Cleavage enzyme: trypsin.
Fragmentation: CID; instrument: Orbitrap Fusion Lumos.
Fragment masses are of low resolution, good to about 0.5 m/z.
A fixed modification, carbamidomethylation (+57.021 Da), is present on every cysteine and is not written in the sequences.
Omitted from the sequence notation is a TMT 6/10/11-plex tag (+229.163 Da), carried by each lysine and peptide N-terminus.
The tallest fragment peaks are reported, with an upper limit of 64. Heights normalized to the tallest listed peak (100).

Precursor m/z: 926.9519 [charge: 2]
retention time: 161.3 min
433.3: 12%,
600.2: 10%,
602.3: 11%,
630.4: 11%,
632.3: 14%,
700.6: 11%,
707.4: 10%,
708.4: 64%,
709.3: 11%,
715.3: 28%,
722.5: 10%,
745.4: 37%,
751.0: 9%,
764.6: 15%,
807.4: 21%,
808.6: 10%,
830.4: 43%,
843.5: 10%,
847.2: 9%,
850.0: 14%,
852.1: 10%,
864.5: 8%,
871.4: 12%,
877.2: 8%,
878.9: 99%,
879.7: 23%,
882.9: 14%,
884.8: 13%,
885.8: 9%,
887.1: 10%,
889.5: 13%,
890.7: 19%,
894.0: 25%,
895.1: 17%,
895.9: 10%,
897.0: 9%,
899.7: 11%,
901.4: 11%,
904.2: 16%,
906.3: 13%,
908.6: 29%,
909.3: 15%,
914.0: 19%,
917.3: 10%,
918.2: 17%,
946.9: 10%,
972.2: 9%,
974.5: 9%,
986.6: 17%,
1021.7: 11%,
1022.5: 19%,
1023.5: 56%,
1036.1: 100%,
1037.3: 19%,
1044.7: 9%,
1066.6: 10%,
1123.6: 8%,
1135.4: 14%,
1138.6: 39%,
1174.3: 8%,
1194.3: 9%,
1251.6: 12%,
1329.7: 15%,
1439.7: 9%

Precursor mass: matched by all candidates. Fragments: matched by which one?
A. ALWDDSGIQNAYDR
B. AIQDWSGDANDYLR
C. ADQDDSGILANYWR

Option A. Matched b and y ion counts: 10 for A, 4 for B and 4 for C.

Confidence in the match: high, 98%
Ions assigned:
1023.5,y9
1138.6,y10 +D
1439.7,y12 +WD
715.3,b4
830.4,b5 +D
974.5,b7 +SG
1329.7,b10 +IQN
889.5,a6
918.2,prec-H2O(2+)